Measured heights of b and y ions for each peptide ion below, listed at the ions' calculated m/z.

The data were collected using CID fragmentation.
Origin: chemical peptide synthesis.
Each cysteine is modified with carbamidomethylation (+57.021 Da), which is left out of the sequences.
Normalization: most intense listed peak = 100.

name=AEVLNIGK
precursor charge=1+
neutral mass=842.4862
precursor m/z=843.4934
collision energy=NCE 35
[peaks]
300.155 (20) "b3"
317.218 (19) "y3"
413.239 (18) "b4"
431.261 (43) "y4"
527.282 (65) "b5"
544.345 (41) "y5"
640.366 (100) "b6"
643.414 (79) "y6"
697.388 (22) "b7"
772.456 (2) "y7"
END

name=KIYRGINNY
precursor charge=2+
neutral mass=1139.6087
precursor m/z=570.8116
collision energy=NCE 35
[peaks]
182.081 (4) "y1"
242.186 (6) "b2"
296.124 (11) "y2"
366.232 (2) "b6^2"
405.250 (4) "b3"
410.167 (10) "y3"
423.253 (12) "b7^2"
450.222 (5) "y7^2"
480.275 (100) "b8^2"
506.764 (9) "y8^2"
523.251 (3) "y4"
561.351 (20) "b4"
618.372 (2) "b5"
731.456 (28) "b6"
736.374 (11) "y6"
845.499 (27) "b7"
899.437 (87) "y7"
959.542 (4) "b8"
1012.521 (60) "y8"
END

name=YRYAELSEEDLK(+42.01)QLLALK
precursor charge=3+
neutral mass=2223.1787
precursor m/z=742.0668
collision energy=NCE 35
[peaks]
260.197 (4) "y2"
320.172 (1) "b2"
331.234 (22) "y3"
428.287 (2) "y7^2"
444.318 (12) "y4"
483.235 (1) "b3"
484.829 (2) "y8^2"
542.342 (2) "y9^2"
554.272 (2) "b4"
557.402 (6) "y5"
571.262 (4) "b9^2"
606.864 (2) "y10^2"
628.775 (6) "b10^2"
671.385 (3) "y11^2"
683.315 (2) "b5"
685.461 (15) "y6"
714.901 (3) "y12^2"
770.370 (7) "b12^2"
771.443 (2) "y13^2"
796.399 (4) "b6"
834.399 (4) "b13^2"
855.566 (10) "y7"
883.431 (4) "b7"
890.941 (29) "b14^2"
947.483 (58) "b15^2"
968.650 (3) "y8"
983.002 (37) "b16^2"
1012.473 (2) "b8"
1031.065 (15) "y17^2"
1039.544 (100) "b17^2"
1083.677 (3) "y9"
1141.516 (1) "b9"
1256.543 (2) "b10"
END

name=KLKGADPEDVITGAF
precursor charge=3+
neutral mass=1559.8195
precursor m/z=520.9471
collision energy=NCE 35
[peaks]
166.086 (6) "y1"
395.193 (3) "y4"
583.824 (9) "b11^2"
634.348 (6) "b12^2"
662.859 (7) "b13^2"
698.378 (100) "b14^2"
END

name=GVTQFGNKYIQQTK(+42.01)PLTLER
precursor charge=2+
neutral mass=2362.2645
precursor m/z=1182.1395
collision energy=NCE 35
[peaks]
417.246 (6) "y3"
518.293 (9) "y4"
533.272 (2) "b5"
554.793 (2) "b10^2"
590.293 (2) "b6"
631.377 (2) "y5"
684.896 (1) "y11^2"
704.336 (3) "b7"
728.430 (100) "y6"
830.475 (4) "y13^2"
832.431 (7) "b8"
887.497 (4) "y14^2"
898.536 (29) "y7"
916.007 (10) "y15^2"
989.541 (13) "y16^2"
995.495 (21) "b9"
999.583 (34) "y8"
1053.571 (3) "y17^2"
1095.084 (2) "b19^2"
1104.095 (30) "y18^2"
1108.579 (28) "b10"
1127.642 (32) "y9"
1153.629 (3) "y19^2"
1236.637 (11) "b11"
1255.700 (62) "y10"
1364.696 (9) "b12"
1368.785 (58) "y11"
1465.743 (8) "b13"
1531.848 (75) "y12"
1635.849 (42) "b14"
1659.943 (17) "y13"
1732.902 (1) "b15"
1773.986 (5) "y14"
1831.007 (15) "y15"
1845.986 (6) "b16"
1947.033 (4) "b17"
1978.076 (4) "y16"
END

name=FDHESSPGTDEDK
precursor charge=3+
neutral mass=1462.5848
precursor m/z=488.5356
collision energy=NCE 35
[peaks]
262.140 (7) "y2"
263.103 (1) "b2"
304.132 (2) "y5^2"
352.138 (15) "b6^2"
381.169 (100) "y7^2"
391.182 (2) "y3"
400.162 (8) "b3"
424.685 (4) "y8^2"
429.175 (4) "b8^2"
468.201 (1) "y9^2"
479.699 (7) "b9^2"
506.209 (7) "y4"
529.204 (2) "b4"
537.212 (2) "b10^2"
601.733 (7) "b11^2"
607.257 (7) "y5"
616.236 (4) "b5"
658.766 (2) "y12^2"
659.247 (2) "b12^2"
664.278 (14) "y6"
703.268 (54) "b6"
761.331 (12) "y7"
857.342 (1) "b8"
END

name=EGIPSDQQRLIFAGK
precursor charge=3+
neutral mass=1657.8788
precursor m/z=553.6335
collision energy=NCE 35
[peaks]
187.071 (1) "b2"
300.155 (4) "b3"
402.758 (1) "y7^2"
422.240 (3) "y4"
466.787 (3) "y8^2"
530.817 (3) "y9^2"
535.324 (5) "y5"
588.330 (5) "y10^2"
631.846 (16) "y11^2"
648.408 (1) "y6"
680.373 (100) "y12^2"
692.865 (3) "b12^2"
END

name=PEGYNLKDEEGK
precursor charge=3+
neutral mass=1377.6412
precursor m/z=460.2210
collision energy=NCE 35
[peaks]
204.134 (20) "y2"
227.103 (8) "b2"
284.124 (2) "b3"
333.177 (4) "y3"
353.174 (3) "y6^2"
401.708 (5) "b7^2"
409.716 (3) "y7^2"
447.187 (3) "b4"
466.738 (2) "y8^2"
523.743 (3) "b9^2"
548.269 (2) "y9^2"
561.230 (6) "b5"
577.246 (100) "y5"
588.264 (26) "b10^2"
616.775 (3) "b11^2"
641.302 (43) "y11^2"
674.314 (14) "b6"
705.341 (7) "y6"
802.409 (2) "b7"
818.425 (1) "y7"
932.468 (1) "y8"
END

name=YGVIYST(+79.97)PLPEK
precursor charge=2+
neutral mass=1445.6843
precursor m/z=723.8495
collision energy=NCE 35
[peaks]
221.092 (11) "b2"
276.155 (5) "y2"
320.160 (35) "b3"
373.208 (36) "y3"
382.683 (5) "y6^2"
426.199 (2) "y7^2"
433.245 (28) "b4"
486.292 (4) "y4"
507.731 (6) "y8^2"
564.273 (12) "y9^2"
583.345 (48) "y5"
596.308 (22) "b5"
613.807 (11) "y10^2"
642.318 (13) "y11^2"
683.340 (15) "b6"
764.359 (20) "y6"
851.391 (54) "y7"
864.354 (5) "b7"
961.407 (5) "b8"
1014.454 (100) "y8"
1074.491 (22) "b9"
1127.538 (46) "y9"
1226.607 (3) "y10"
1283.628 (5) "y11"
1300.586 (7) "b11"
END